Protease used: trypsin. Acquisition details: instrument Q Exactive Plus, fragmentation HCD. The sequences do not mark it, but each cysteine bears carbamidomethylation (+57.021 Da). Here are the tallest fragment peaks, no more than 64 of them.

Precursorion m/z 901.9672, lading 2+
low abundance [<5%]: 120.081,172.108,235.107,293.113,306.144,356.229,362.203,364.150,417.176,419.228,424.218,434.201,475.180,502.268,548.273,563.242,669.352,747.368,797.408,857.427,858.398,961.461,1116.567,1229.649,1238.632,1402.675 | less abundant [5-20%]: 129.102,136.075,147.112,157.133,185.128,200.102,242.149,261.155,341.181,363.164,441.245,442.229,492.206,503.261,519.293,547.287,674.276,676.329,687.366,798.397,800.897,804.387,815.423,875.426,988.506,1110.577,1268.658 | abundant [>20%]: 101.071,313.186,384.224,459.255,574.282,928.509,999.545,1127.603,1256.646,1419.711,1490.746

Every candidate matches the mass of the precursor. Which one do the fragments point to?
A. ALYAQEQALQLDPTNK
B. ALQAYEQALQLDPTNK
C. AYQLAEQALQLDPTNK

ALQAYEQALQLDPTNK (B). Matched b and y ions by option: 20 for A, 23 for B and 20 for C.

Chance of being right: 99%
Ions assigned:
101.071  imm Q
129.102  y1-H2O
136.075  imm Y
147.112  y1
157.133  a2
172.108  int(QA-CO)
185.128  b2
200.102  int(QA)
235.107  int(AY)
242.149  int(LQ)
261.155  y2
293.113  int(YE)
313.186  b3
356.229  a4
362.203  y3
363.164  int(QAY)
364.150  int(AYE)
384.224  b4
441.245  y4-H2O
442.229  y4-NH3
459.255  y4
492.206  int(QAYE)
519.293  a5
547.287  b5
574.282  y5
669.352  y6-H2O
676.329  b6
687.366  y6
797.408  y7-H2O
798.397  y7-NH3
800.897  y14-H2O^2
804.387  b7
815.423  y7
858.398  b8-NH3
875.426  b8
928.509  y8
988.506  b9
999.545  y9
1110.577  y10-NH3
1116.567  b10
1127.603  y10
1229.649  b11
1238.632  y11-H2O
1256.646  y11
1402.675  y12-NH3
1419.711  y12
1490.746  y13